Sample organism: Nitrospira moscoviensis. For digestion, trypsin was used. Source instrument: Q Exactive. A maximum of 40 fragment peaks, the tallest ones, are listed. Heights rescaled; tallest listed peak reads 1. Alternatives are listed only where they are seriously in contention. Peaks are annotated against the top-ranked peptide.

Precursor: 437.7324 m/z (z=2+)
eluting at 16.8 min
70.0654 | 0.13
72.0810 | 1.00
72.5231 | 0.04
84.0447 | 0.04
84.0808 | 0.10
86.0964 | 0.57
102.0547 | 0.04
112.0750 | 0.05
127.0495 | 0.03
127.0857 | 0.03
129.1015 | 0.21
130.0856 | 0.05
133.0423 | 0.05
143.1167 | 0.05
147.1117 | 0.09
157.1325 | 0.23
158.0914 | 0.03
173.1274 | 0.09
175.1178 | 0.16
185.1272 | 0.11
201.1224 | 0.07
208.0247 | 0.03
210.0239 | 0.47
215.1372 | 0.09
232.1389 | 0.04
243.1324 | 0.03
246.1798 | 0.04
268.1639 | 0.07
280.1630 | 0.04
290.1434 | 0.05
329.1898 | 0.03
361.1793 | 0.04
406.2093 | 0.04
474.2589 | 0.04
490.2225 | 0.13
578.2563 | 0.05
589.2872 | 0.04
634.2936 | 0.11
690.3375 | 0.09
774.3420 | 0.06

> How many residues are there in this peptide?
8 residues.

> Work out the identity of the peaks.
175.1178 = y1 +R; 290.1434 = y2 +D; 490.2225 = y4 +AE; 589.2872 = y5 +V; 690.3375 = y6 +T; 185.1272 = b2 +AL; 158.0914 = y1-NH3; 268.1639 = b3-H2O; 157.1325 = a2; 173.1274 = internal TV-CO; 201.1224 = internal TV; 215.1372 = internal LT; 72.0810 = imm V; 84.0447 = imm E-H2O; 86.0964 = imm L/I; 102.0547 = imm E

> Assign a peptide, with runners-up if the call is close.
ALTVAEDR (confidence 98%)

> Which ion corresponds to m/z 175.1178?
That's y1 at m/z 175.1178, in other words the last residue (R), charge 1+.

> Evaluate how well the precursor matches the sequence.
The calculated value is m/z 437.7351, and the resulting error is -6.1 ppm.

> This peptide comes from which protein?
Putative Outer membrane efflux protein (NITMOv2_4293, A0A0K2GI97), residues 208 to 215.